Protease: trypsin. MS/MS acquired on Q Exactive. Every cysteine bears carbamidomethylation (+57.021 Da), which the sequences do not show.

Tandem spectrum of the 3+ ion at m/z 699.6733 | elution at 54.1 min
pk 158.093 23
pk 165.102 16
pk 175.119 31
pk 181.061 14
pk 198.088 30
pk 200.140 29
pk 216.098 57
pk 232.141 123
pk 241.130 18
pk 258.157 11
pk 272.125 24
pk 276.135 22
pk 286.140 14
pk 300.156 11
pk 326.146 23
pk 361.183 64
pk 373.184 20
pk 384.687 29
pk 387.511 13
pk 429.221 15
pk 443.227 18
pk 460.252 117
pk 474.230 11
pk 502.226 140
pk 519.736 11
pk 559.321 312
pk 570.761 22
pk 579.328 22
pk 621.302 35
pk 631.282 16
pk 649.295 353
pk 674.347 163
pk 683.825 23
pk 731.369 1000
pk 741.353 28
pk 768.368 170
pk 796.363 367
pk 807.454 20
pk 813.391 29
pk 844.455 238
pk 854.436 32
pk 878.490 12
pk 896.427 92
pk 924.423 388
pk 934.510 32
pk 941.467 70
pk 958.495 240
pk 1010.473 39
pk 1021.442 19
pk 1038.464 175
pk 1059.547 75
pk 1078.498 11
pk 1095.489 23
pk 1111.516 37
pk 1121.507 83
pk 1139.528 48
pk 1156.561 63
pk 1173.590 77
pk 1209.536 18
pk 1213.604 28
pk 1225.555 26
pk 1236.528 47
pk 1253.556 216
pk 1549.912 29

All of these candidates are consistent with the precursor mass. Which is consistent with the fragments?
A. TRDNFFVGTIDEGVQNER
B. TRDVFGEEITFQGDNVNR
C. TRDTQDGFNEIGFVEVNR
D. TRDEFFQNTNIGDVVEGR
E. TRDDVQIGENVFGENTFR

Answer: D

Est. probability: 0.99
What each peak is: [(158.09, "y1-17"), (175.12, "y1"), (198.09, "int. NT-18"), (216.10, "int. NT"), (232.14, "y2"), (241.13, "b2-17"), (258.16, "b2"), (272.13, "int. GDV"), (276.14, "int. FQ"), (286.14, "int. IGD"), (361.18, "y3"), (373.18, "b3"), (443.23, "y4-17"), (460.25, "y4"), (474.23, "a4"), (502.23, "b4"), (519.74, "b8^2+"), (559.32, "y5"), (621.30, "a5"), (631.28, "b5-18"), (649.30, "b5"), (674.35, "y6"), (683.83, "b11^2+"), (731.37, "y7"), (768.37, "a6"), (796.36, "b6"), (844.46, "y8"), (896.43, "a7"), (924.42, "b7"), (941.47, "y9-17"), (958.50, "y9"), (1010.47, "a8"), (1021.44, "b8-17"), (1038.46, "b8"), (1059.55, "y10"), (1121.51, "b9-18"), (1156.56, "y11-17"), (1173.59, "y11"), (1225.56, "a10"), (1236.53, "b10-17"), (1253.56, "b10")]